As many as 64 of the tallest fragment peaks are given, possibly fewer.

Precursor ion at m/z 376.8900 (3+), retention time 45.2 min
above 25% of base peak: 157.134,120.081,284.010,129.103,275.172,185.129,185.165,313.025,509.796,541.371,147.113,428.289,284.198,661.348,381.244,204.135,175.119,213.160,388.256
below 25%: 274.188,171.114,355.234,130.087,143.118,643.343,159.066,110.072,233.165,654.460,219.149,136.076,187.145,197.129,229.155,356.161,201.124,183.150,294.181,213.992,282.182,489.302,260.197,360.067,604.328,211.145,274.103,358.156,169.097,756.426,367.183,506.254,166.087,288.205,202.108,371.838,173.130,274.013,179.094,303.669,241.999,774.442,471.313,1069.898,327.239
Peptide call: AIVAIGDTLAGK (fairly confident)
Calculated monoisotopic mass: 1127.6550 Da | Error: -6.1 ppm | Intensity explained: 39% | Bond coverage: 10 of 11 | Organism: Homo sapiens
Explained peaks: 129.103 (y1-H2O), 130.087 (y1-NH3), 147.113 (y1), 157.134 (a2), 185.129 (b2), 204.135 (y2), 274.103 (GDT internal), 275.172 (y3), 284.198 (b3), 327.239 (a4), 355.234 (b4), 388.256 (y4), 489.302 (y5), 604.328 (y6), 643.343 (y7-H2O), 661.348 (y7), 756.426 (y8-H2O), 774.442 (y8)

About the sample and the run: The sample was sourced from Homo sapiens. Enzyme: trypsin. The peptide ions were fragmented by HCD.